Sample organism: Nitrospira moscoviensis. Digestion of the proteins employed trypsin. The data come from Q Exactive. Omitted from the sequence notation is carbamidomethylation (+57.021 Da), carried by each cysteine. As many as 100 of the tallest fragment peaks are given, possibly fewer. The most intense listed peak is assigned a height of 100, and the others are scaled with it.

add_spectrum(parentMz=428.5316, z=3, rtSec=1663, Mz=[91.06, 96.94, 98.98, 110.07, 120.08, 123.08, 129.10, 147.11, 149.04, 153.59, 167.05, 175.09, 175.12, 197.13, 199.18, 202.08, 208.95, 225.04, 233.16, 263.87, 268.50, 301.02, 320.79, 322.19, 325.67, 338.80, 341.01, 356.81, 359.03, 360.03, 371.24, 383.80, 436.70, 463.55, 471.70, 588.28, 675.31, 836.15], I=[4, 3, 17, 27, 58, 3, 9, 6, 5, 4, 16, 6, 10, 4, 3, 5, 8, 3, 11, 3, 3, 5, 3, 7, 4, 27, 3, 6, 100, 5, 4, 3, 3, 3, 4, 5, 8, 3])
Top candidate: FLSNM[+15.9949]SHEFR
P(correct): 0.90
Mods: oxidation on M5
Monoisotopic mass: 1282.5765 Da
Precursor error: -2.7 ppm
Explained intensity: 31%
Protein's organism: Nitrospira moscoviensis
Residues whose order the peaks leave open: F1-M5, H7-E8
Interpreted peaks: 110.07 = immonium H | 120.08 = immonium F | 175.12 = y1 | 233.16 = a2 | 322.19 = y2 | 588.28 = y4 | 675.31 = y5